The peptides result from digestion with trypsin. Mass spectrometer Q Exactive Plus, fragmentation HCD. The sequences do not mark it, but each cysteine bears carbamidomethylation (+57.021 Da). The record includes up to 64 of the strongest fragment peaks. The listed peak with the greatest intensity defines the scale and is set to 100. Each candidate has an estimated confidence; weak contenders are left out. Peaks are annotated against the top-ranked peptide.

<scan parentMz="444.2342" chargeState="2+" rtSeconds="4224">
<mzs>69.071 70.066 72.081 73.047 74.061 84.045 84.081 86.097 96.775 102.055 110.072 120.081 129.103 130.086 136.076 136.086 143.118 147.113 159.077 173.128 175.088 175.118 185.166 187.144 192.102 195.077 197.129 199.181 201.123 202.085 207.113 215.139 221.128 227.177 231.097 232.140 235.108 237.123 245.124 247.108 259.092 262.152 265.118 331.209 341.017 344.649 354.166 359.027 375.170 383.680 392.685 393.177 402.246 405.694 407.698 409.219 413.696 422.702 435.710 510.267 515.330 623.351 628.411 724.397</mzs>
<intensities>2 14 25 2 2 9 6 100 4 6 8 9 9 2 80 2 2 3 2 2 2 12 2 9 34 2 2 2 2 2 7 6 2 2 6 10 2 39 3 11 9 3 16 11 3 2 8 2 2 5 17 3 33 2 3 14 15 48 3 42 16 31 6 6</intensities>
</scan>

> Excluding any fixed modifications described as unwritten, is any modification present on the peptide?
Negative.

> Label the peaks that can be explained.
[(74.061, "imm T"), (86.097, "imm L/I"), (120.081, "imm F"), (136.076, "imm Y"), (175.118, "y1+"), (187.144, "internal-TI-CO"), (197.129, "internal-TI-H2O"), (207.113, "internal-FS-CO"), (215.139, "internal-TI"), (235.108, "internal-FS"), (237.123, "a2+"), (245.124, "y2-NH3+"), (247.108, "b2-H2O+"), (262.152, "y2+"), (265.118, "b2+"), (409.219, "y3+"), (510.267, "y4+"), (623.351, "y5+"), (724.397, "y6+")]

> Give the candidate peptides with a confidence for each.
1) YTITFSR (prob. 99%)

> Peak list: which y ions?
y1, y2, y3, y4, y5 and y6.